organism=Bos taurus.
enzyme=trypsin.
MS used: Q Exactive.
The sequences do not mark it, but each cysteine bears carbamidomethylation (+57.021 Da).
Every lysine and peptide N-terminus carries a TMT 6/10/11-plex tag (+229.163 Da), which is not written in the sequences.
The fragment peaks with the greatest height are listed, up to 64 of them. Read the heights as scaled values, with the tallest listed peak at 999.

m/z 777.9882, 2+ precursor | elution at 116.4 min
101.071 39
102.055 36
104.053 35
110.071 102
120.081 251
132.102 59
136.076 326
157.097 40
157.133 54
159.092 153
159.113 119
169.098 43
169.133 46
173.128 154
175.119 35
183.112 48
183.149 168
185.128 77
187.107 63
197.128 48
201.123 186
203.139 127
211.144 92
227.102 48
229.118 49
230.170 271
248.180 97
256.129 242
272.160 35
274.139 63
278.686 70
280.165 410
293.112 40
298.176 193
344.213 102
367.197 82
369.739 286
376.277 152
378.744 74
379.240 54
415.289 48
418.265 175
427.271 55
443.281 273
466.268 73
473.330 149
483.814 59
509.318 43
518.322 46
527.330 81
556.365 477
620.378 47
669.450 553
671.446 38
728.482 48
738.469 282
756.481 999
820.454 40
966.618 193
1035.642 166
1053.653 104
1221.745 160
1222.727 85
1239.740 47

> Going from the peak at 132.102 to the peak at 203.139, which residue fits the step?
Observed 71.037, residue mass 71.037, matched to alanine (A).

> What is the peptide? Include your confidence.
{"NVILSPLSVSIAL": "99%"}

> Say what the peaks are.
132.102  y1+
159.113  int(SV-CO)
169.098  int(SV-H2O)
173.128  int(LS-CO)
183.112  int(LS-H2O)
183.149  int(PL-CO)
185.128  y2-H2O+
187.107  int(SV)
201.123  int(LS)
203.139  y2+
211.144  int(PL)
230.170  whole tag
256.129  int(SVS-H2O)
272.160  int(SIA)
274.139  int(SVS)
280.165  int(LSP-H2O)
298.176  int(LSP)
344.213  b1+
415.289  a2+
443.281  b2+
556.365  b3+
669.450  b4+
728.482  a5+
738.469  b5-H2O+
756.481  b5+
966.618  b7+
1035.642  b8-H2O+
1053.653  b8+
1221.745  b10-H2O+
1222.727  b10-NH3+
1239.740  b10+

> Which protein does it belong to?
Serpin A3-1 (SERPINA3-1, Q9TTE1), residues 66 to 78; number of other genes with the same peptide: 2.

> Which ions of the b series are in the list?
b1, b2, b3, b4, b5, b7, b8 and b10.

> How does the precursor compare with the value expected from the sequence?
The calculated m/z comes out at 777.9870, for an error of +1.5 ppm.